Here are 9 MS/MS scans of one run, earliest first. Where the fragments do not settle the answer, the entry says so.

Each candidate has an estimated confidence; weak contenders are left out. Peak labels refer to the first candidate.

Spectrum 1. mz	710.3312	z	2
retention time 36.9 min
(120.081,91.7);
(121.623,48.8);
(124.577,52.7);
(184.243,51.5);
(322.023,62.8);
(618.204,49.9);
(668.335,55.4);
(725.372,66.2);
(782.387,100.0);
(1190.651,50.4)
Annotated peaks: 668.335 is y_8 | 725.372 is y_9 | 782.387 is y_10 | 120.081 is imm F
Putative peptide: GGFGGNFGGPPGGAGGR isolated at M+1 - 0.60; or something unlisted - 0.40
Measured neutral mass: 1418.648 Da (M+1 peak)

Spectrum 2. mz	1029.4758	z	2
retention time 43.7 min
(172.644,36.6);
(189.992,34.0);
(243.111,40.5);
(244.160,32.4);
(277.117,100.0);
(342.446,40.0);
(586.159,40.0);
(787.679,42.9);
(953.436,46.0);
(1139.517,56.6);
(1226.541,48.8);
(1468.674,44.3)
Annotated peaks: 1139.517 is y_11 | 1226.541 is y_12 | 1468.674 is y_14 | 277.117 is b_2 | 243.111 is int(QN)
Putative peptide: EFIAQNQSGEGTATAEEFK isolated at M+1 - 0.60; or something unlisted - 0.40
Measured neutral mass: 2056.937 Da (M+1 peak)

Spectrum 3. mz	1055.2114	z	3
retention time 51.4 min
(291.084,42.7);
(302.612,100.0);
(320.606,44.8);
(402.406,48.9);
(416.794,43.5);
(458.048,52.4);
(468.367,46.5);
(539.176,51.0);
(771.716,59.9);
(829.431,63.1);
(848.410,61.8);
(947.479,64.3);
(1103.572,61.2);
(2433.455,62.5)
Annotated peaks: 848.410 is y_10 | 947.479 is y_11 | 1103.572 is y_13 | 829.431 is b_15²⁺
Putative peptide: ALKESLSQDKELTVDNTSVGVVGLAGDGSSGK isolated at M+2 - 0.55; or something unlisted - 0.45
Measured neutral mass: 3162.612 Da (M+2 peak)

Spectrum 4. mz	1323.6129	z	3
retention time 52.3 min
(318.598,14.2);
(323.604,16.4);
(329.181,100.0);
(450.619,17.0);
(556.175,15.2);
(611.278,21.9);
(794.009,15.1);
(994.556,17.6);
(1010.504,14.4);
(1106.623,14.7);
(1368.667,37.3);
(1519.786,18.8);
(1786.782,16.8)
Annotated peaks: 329.181 is y_4 | 1010.504 is y_11 | 1368.667 is b_14 | 611.278 is int(PAQENA)
Putative peptide: VAIDSPGKEDDAVAPAETETETTEQATEAPAQENAAPAAA isolated at M+2 - 0.55; or something unlisted - 0.45
Measured neutral mass: 3967.817 Da (M+2 peak)

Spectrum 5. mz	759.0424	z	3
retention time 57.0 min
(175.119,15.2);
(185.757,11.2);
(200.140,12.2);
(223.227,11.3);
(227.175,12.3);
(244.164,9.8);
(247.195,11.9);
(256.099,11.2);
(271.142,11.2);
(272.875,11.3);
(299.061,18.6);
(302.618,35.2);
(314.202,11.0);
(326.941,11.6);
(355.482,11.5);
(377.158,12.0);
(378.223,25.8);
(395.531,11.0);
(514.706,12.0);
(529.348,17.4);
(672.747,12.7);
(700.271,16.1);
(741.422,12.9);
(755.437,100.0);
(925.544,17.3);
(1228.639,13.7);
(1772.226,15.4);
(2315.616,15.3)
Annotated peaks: 175.119 is y_1 | 529.348 is y_5 | 755.437 is y_7 | 378.223 is y_7²⁺ | 925.544 is y_9 | 1228.639 is y_12
Putative peptide: AAAASGGEAMQ(+0.98)VDSTGLPEAVLAR isolated at M+2 - 0.50; or AAAASGGEAMQVDSTGLPEAVLAR isolated at M+3 - 0.10; or something unlisted - 0.40
Measured neutral mass: 2274.105 Da (M+2 peak)

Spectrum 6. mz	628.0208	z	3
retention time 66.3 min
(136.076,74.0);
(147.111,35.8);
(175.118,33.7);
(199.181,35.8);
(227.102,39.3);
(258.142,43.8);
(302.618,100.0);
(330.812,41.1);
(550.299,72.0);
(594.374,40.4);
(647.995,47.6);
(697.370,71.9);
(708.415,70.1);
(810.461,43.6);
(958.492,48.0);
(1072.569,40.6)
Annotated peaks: 147.111 is y_1 | 550.299 is y_5 | 697.370 is y_6 | 810.461 is y_7 | 594.374 is b_5 | 708.415 is b_6 | 958.492 is b_8 | 258.142 is y_2-NH3 | 175.118 is b_3-H2O²⁺ | 136.076 is imm Y
Putative peptide: RIPVQNYSIIFFGAQK isolated at M+1 - 0.90
Theoretical neutral mass: 1880.0309 Da | Measured neutral mass: 1881.041 Da (M+1 peak) | Stretches of unproven order: R1-Q5, Y7-S8, F12-Q15

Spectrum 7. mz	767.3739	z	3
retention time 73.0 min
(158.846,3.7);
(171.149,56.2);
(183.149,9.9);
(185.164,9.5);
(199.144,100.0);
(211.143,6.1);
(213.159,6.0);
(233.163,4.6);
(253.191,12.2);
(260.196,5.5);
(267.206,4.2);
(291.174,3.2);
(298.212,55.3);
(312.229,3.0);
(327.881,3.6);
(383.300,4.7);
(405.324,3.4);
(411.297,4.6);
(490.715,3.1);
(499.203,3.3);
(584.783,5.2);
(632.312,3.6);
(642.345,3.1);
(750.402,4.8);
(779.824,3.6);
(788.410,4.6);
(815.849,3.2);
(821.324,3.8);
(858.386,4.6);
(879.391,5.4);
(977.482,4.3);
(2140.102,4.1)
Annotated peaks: none
Putative peptide: unknown
Measured neutral mass: 2299.100 Da

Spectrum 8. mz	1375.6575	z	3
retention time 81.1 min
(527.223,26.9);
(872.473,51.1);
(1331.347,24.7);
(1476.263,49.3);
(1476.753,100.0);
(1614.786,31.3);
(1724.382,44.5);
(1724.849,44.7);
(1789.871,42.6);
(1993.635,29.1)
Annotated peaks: 872.473 is y_8 | 1476.263 is y_26²⁺ | 1724.382 is y_30²⁺ | 1789.871 is y_31²⁺ | 527.223 is b_5-H2O | 1476.753 is y_26²⁺ iso1
Putative peptide: NPM(+15.99)SVMGYEFPPLLQTTDRDSAQAFYKFPGSQLGWK isolated at M+2 - 0.20; or NPM(+15.99)SVMGYEFPPLLQTTDRDSAQ(+0.98)AFYKFPGSQLGWK isolated at M+1 - 0.15; or NPM(+15.99)SVMGYEFPPLLQ(+0.98)TTDRDSAQAFYKFPGSQLGWK isolated at M+1 - 0.15; or N(+0.98)PM(+15.99)SVMGYEFPPLLQTTDRDSAQAFYKFPGSQLGWK isolated at M+1 - 0.10; or something unlisted - 0.40
Measured neutral mass: 4123.951 Da (M+2 peak)

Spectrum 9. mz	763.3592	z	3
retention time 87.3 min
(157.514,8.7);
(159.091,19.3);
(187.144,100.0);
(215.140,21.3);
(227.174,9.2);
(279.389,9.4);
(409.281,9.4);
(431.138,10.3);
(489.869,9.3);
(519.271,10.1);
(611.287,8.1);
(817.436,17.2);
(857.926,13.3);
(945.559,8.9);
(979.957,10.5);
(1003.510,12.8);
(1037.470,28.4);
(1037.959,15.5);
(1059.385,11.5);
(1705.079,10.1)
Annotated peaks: 519.271 is y_5 | 817.436 is y_8 | 1003.510 is y_9 | 857.926 is y_15²⁺ | 979.957 is y_17²⁺ | 1037.470 is y_18²⁺ | 215.140 is b_2 | 1059.385 is b_9 | 187.144 is a_2 | 227.174 is int(IL) | 431.138 is int(DEDA) | 159.091 is imm W
Putative peptide: TIDEDAYDNILWNALGDSLK and a sodium ion in place of a proton (+21.982 Da), position not fixed by the fragments - 0.40; or something unlisted - 0.60
Measured neutral mass: 2287.056 Da

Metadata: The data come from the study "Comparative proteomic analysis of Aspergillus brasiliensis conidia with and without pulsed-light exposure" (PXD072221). Source species: Aspergillus brasiliensis CBS 101740. Digestion protease: trypsin. The mass spectrometer used for acquisition was Q Exactive HF.